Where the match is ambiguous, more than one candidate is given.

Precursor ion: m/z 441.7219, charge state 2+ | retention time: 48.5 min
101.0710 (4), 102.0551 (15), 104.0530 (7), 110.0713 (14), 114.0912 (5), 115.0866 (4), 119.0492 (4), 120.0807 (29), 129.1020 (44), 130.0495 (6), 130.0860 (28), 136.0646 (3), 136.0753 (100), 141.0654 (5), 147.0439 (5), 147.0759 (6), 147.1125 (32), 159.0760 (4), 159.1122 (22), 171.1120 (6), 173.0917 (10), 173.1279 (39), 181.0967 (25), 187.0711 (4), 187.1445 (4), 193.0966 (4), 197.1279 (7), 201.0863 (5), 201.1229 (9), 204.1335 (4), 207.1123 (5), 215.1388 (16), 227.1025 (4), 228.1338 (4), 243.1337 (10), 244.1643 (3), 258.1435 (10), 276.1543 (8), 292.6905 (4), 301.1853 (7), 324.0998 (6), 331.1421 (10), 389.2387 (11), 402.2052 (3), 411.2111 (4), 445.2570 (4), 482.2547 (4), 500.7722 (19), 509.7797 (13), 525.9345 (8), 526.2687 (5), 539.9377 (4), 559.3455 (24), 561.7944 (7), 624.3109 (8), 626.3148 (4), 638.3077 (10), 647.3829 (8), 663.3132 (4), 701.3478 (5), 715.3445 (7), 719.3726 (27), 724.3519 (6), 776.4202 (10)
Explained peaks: [(147.1125, "y1"), (276.1543, "y2"), (389.2387, "y3"), (559.3455, "y5"), (719.3726, "y6"), (324.0998, "b2"), (129.1020, "y1-H2O"), (130.0860, "y1-NH3"), (258.1435, "y2-H2O"), (331.1421, "C[Carbamidomethyl]GI internal"), (102.0551, "immonium E"), (136.0753, "immonium Y")]
Call: YC[Carbamidomethyl]GILEK
How sure: 0.98
PTMs: carbamidomethylation on C2
Monoisotopic mass: 881.4317 Da
Error: -2.8 ppm
Cleavages seen: 5 of 6
From protein: Rho GTPase-activating protein 26 (ARHGAP26, Q9UNA1)
Observed mass: 881.429 Da
Order taken from the database: G3-I4

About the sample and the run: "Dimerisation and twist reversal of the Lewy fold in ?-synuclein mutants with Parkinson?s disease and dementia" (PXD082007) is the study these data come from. The biological source of the sample is Homo sapiens. Sample conditions: material: brain; extract: sarkosyl-insoluble fraction; method: label-free LC-MS/MS, Q Exactive Plus. Digestion: trypsin. The spectra were recorded with HCD fragmentation.